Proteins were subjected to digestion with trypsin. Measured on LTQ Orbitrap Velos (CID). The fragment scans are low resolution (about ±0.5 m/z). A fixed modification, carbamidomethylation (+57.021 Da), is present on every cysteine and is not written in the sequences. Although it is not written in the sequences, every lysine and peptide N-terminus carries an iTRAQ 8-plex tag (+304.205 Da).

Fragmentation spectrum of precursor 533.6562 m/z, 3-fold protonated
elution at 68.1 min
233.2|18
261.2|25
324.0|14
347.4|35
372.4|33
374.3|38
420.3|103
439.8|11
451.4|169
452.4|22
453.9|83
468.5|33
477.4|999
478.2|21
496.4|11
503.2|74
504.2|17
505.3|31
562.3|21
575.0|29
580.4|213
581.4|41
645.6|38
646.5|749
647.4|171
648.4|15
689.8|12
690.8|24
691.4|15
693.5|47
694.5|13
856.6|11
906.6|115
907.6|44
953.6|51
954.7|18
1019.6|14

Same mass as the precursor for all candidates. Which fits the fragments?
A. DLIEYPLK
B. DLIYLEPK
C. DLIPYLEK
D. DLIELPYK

Best fit: C
Totals of matched b and y ions: 5 for A, 5 for B, 11 for C and 5 for D.

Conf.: 0.99
Explained peaks: 451.4 -> y1 +K, 580.4 -> y2 +E, 693.5 -> y3 +L, 347.4 -> y3^2, 856.6 -> y4 +Y, 953.6 -> y5 +P, 477.4 -> y5^2, 420.3 -> b1 +D, 646.5 -> b3 +LI, 372.4 -> b4^2 +P, 906.6 -> b5 +Y, 453.9 -> b5^2, 1019.6 -> b6 +L, 575.0 -> b7^2 +E, 562.3 -> y2-H2O, 468.5 -> y5-H2O^2, 505.3 -> a2, 452.4 -> y1 iso1, 647.4 -> b3 iso1, 694.5 -> y3 iso1, 907.6 -> b5 iso1, 954.7 -> y5 iso1